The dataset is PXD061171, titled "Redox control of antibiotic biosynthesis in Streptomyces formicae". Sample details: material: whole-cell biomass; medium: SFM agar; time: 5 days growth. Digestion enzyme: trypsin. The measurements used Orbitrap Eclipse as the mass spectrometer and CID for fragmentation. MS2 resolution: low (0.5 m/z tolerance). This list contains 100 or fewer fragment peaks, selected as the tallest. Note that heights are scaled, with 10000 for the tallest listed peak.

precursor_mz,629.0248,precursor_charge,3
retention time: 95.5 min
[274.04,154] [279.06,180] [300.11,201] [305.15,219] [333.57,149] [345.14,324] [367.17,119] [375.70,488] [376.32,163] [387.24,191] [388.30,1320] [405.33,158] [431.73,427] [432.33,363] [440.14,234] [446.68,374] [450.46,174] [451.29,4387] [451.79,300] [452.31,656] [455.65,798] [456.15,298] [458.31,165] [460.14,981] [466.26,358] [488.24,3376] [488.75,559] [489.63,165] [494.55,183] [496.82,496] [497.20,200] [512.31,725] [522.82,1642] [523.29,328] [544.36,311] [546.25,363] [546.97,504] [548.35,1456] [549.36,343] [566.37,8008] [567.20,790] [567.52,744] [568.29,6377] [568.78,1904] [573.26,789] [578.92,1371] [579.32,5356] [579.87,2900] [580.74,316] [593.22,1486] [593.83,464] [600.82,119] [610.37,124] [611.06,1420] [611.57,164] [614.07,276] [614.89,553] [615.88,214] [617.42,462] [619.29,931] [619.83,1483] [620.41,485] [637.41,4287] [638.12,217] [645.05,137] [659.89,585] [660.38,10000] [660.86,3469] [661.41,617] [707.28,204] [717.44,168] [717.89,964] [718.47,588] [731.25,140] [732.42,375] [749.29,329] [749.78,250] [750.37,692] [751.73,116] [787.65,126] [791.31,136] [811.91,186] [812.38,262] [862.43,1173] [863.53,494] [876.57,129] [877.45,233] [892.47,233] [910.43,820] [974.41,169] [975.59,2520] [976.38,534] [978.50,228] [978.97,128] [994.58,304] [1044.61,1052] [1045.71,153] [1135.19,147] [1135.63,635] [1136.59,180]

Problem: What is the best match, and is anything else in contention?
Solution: (tmtpro)-DIDTLLC(cam)LADK(tmtpro)
Est. probability: 99%

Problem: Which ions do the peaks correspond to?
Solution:
451.29 → y1
566.37 → y2
637.41 → y3
750.37 → y4
910.43 → y5
512.31 → y6²⁺
619.83 → y8²⁺
862.43 → b5
431.73 → b5²⁺
975.59 → b6
488.24 → b6²⁺
1135.63 → b7
568.29 → b7²⁺
660.38 → b9²⁺
717.89 → b10²⁺
548.35 → y2-H2O
732.42 → y4-H2O
892.47 → y5-H2O
567.20 → y2+i
863.53 → b5+i